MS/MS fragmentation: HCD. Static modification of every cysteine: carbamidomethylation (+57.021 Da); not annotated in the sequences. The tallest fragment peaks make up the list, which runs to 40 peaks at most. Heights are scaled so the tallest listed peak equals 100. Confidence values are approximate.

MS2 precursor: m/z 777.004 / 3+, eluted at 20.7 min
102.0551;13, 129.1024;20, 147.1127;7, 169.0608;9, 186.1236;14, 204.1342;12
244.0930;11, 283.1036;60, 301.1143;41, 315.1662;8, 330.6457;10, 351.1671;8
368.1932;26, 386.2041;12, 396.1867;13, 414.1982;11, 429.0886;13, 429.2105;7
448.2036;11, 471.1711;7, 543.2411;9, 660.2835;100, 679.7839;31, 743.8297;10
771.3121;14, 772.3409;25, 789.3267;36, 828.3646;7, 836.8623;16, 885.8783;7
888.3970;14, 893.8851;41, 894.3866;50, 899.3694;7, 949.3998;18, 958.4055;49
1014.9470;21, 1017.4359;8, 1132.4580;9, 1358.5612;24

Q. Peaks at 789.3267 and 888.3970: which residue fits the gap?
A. gap=99.0703; residue=valine (V); residue mass=99.0684

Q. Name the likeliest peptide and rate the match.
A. EGNLENEGKPEDEVEPDDEGK [0.99]

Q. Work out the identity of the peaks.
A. y6 at 660.28, b3-H2O at 283.10, y16++ iso1 at 894.39, y17++ at 958.41, y16++ at 893.89, b3 at 301.11, y7 at 789.33, y12++ at 679.78, y14++ at 772.34, y12 at 1358.56, y18++ at 1014.95, y1-H2O at 129.10, y17-H2O++ at 949.40, y15++ at 836.86, y8 at 888.40, y2-H2O at 186.12, y7-H2O at 771.31, a1 at 102.06, b4-H2O at 396.19, a4 at 386.20, y2 at 204.13, y4 at 448.20, b4 at 414.20, internal EN at 244.09, y6++ at 330.65, y13++ at 743.83, b2-H2O at 169.06, b5 at 543.24, y10 at 1132.46, y9 at 1017.44, y3-H2O at 315.17, internal NEGK at 429.21, y1 at 147.11, internal PEDE at 471.17

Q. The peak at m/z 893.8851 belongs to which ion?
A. mz=893.8851; ion=y16++; description=the last 16 residues (NEGKPEDEVEPDDEGK), charge 2+

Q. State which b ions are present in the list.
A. b3, b4 and b5.